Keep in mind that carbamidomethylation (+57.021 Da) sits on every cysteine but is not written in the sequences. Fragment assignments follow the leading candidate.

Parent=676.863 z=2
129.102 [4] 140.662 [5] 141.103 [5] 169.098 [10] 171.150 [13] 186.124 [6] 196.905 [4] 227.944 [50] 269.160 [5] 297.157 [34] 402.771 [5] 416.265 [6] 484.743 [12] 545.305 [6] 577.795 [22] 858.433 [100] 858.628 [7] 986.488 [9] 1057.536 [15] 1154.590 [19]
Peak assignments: y4 at 416.265 | y5 at 545.305 | y8 at 858.433 | y9 at 986.488 | y10 at 1057.536 | y11 at 1154.590 | y11++ at 577.795 | y9-H2O++ at 484.743 | a2 at 171.150 | int PA-CO at 141.103 | int PA at 169.098 | int PAQ at 297.157
Best match: VVPAQPSEEGLAR, probability 99%
Mods: none | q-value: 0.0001 | Measured neutral mass: 1351.711 Da | Order not shown by the fragments: P6-E8, G10-R13

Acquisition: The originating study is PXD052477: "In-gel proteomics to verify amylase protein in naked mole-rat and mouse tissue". Species listed for the study: Mus musculus and Heterocephalus glaber. Recorded for this sample: extract: in-gel tryptic digest. Digestion of the proteins employed trypsin. MS/MS on Orbitrap Exploris 480, fragmentation by HCD.